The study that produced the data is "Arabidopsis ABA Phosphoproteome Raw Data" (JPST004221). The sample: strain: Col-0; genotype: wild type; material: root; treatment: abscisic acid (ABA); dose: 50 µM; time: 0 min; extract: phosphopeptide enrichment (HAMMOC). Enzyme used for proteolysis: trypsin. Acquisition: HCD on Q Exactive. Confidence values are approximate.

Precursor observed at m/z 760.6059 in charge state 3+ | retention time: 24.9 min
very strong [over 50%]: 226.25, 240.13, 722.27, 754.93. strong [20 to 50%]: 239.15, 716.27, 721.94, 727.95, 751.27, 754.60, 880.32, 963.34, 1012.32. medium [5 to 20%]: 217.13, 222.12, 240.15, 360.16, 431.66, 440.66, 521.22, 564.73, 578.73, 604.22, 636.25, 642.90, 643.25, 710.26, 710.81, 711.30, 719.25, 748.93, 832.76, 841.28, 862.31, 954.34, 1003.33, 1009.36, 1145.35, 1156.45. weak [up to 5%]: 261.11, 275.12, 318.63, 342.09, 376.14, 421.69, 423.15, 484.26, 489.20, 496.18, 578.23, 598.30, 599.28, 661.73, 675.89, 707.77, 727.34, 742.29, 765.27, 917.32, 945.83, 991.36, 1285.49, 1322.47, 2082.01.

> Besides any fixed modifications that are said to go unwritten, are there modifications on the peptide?
Yes. To report: phosphorylation on S9.

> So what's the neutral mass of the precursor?
Mass (neutral) 2278.796 Da, computed as (m/z − 1.00728) × 3.

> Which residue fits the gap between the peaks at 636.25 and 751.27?
Gap of 115.02 observed, consistent with residue mass 115.03 for aspartate (D).

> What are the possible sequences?
QKPFDEDDS[+79.9663]EEEDDNNHH [0.99]

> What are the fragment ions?
754.93: parent-NH3+++; 240.13: b2-NH3; 239.15: b2-H2O; 963.34: y16-H3PO4++; 754.60: parent-H2O+++; 1012.32: y16++; 751.27: y6; 880.32: y7; 727.95: parent-H3PO4+++; 636.25: y5; 1009.36: y8; 604.22: y10-H3PO4++; 521.22: y4; 862.31: y7-H2O; 719.25: y12-H3PO4++; 360.16: internal PFD; 440.66: y7++; 841.28: y14-H3PO4++; 1003.33: y16-H2O++; 431.66: y7-H2O++; 832.76: y13++; 275.12: y2-H2O; 991.36: y8-H2O; 484.26: b4-NH3; 489.20: internal PFDE; 765.27: b12++; 318.63: y5++; 727.34: b6-H2O; 421.69: b7-H2O++; 599.28: b5-NH3; 496.18: y8-H2O++; 261.11: y4++; 598.30: b5-H2O; 661.73: y11-H3PO4++; 376.14: y6++